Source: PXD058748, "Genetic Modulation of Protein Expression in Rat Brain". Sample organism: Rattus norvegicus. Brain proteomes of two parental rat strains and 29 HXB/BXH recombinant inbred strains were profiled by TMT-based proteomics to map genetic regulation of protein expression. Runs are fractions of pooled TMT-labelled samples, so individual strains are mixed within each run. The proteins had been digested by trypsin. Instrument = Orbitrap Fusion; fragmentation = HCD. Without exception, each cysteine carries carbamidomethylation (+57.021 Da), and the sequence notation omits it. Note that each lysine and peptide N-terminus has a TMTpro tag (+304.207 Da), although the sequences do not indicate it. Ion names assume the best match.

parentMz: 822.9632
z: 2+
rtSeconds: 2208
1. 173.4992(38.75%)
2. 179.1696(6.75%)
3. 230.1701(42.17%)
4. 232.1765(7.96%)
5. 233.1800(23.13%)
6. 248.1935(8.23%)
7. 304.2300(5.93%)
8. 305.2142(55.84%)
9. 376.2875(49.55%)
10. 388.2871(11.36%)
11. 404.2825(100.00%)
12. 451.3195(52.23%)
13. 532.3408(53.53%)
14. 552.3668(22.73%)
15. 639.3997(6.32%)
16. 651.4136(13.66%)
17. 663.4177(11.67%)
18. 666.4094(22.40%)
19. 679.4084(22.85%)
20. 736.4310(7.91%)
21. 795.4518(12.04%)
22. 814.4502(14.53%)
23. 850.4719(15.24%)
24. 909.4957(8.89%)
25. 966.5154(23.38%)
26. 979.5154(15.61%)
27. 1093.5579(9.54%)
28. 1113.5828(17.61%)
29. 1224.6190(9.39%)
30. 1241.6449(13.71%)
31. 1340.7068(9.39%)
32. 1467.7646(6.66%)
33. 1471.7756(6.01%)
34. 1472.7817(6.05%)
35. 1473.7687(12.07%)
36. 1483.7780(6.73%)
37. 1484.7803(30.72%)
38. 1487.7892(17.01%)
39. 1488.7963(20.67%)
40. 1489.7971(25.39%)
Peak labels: 451.3195 -> y(1) | 552.3668 -> y(2) | 666.4094 -> y(3) | 795.4518 -> y(4) | 909.4957 -> y(5) | 966.5154 -> y(6) | 1113.5828 -> y(7) | 1241.6449 -> y(8) | 404.2825 -> b(1) | 532.3408 -> b(2) | 679.4084 -> b(3) | 736.4310 -> b(4) | 850.4719 -> b(5) | 979.5154 -> b(6) | 1093.5579 -> b(7) | 1224.6190 -> y(8)-NH3 | 376.2875 -> a(1) | 651.4136 -> a(3) | 814.4502 -> parent-NH3^2+ | 305.2142 -> whole tag
Peptide candidates: {"VQFGNENTK": "99%"}
Molecular formula: C60[13C]14H119N15[15N]4O22; Precursor error: -0.6 ppm; Bond coverage: 8 of 8; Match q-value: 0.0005